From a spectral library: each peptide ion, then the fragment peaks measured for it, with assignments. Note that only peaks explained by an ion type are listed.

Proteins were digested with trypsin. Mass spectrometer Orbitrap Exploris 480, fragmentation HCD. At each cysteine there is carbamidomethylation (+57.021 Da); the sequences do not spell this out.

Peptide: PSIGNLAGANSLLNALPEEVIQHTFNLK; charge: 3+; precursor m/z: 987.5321
120.081 12 imm F
129.102 7 y_1-H2O
147.113 8 y_1
185.092 7 b_2
227.103 7 internal-PE
228.135 11 internal-NL
299.172 9 internal-NLA
455.213 10 internal-PEEV
469.240 10 b_5
582.326 9 b_6
622.359 8 y_5
653.362 9 b_7
727.886 41 y_12++
759.417 13 y_6
887.476 11 y_7
895.463 7 b_10
964.494 7 b_11-H2O
982.501 13 b_11
1000.559 12 y_8
1095.574 17 b_12
1228.668 8 y_10
1393.753 7 b_15
1437.755 10 y_12-NH3
1454.761 100 y_12
1567.843 7 y_13
1752.920 7 y_15
Confidence in the match: very high, 99%